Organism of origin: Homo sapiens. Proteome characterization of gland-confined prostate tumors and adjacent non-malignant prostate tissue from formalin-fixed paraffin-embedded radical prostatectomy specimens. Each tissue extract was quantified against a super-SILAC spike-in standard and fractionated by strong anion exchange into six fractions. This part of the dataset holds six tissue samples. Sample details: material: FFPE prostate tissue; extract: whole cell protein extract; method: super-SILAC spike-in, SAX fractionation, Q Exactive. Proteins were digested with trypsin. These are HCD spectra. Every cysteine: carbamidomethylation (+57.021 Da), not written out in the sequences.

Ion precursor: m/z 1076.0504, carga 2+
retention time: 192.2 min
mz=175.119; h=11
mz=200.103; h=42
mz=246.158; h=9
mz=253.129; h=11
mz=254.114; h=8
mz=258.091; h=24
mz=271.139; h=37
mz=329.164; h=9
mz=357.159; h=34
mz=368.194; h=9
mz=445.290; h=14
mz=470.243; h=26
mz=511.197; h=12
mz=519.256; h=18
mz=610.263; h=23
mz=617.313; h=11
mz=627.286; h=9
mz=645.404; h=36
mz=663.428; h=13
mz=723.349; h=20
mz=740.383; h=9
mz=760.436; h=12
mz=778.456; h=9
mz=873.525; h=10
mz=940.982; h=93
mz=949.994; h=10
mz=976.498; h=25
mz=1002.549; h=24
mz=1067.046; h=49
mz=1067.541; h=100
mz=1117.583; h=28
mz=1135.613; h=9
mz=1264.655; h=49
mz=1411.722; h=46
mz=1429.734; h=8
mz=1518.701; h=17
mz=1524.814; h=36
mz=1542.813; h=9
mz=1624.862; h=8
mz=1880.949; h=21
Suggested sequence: QAAPCVLFFDELDSIAKAR
Chance of being right: 99%
Competing matches: -
Modified residues: only the fixed ones
Elemental formula: C96H151N25O29S
Precursor mass error: +1.5 ppm
Matched intensity: 88%
Backbone bonds with an ion: 14 of 18
Organism: Homo sapiens
What each peak is: 175.119 = y1, 246.158 = y2, 445.290 = y4, 645.404 = y6, 760.436 = y7, 873.525 = y8, 1002.549 = y9, 1117.583 = y10, 1264.655 = y11, 1411.722 = y12, 1524.814 = y13, 1880.949 = y16, 940.982 = y16^2, 976.498 = y17^2, 200.103 = b2, 271.139 = b3, 368.194 = b4, 627.286 = b6, 740.383 = b7, 253.129 = b3-H2O, 254.114 = b3-NH3, 511.197 = b5-NH3, 610.263 = b6-NH3, 723.349 = b7-NH3, 1067.046 = p-H2O^2, 1067.541 = p-NH3^2, 258.091 = internal PC, 357.159 = internal PCV, 470.243 = internal PCVL, 617.313 = internal PCVLF